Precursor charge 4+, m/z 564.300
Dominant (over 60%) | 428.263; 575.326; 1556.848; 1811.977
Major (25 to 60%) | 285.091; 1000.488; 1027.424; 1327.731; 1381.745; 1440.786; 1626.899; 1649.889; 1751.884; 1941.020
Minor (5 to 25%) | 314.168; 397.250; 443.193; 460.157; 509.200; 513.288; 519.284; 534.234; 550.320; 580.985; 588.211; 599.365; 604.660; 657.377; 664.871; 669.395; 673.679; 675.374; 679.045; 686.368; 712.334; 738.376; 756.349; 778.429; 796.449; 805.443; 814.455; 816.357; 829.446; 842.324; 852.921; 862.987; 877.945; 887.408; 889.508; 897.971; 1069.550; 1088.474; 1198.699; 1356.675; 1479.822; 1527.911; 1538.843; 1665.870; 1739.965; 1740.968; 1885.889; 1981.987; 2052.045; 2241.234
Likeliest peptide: ALEEANADLEVKIRDW[Trp->Kynurenin]HLK (confidence 80%)
Identified fragments:
314.17	b3
397.25	y3
519.28	y12 3+
550.32	y8 2+
580.99	y14 3+
604.66	y15 3+
778.43	y12 2+
805.44	y13-NH3 2+
897.97	y15-NH3 2+
1198.70	y9
1327.73	y10
1538.84	y12-NH3
1626.90	y13
1740.97	y14
1811.98	y15
1941.02	y16
2052.05	y17-H2O

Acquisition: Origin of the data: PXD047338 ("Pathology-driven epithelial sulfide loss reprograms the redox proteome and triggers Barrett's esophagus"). The sample was obtained from Homo sapiens. Sample conditions: material: esophageal biopsy. Protease used: trypsin. MS instrument: timsTOF Pro 2.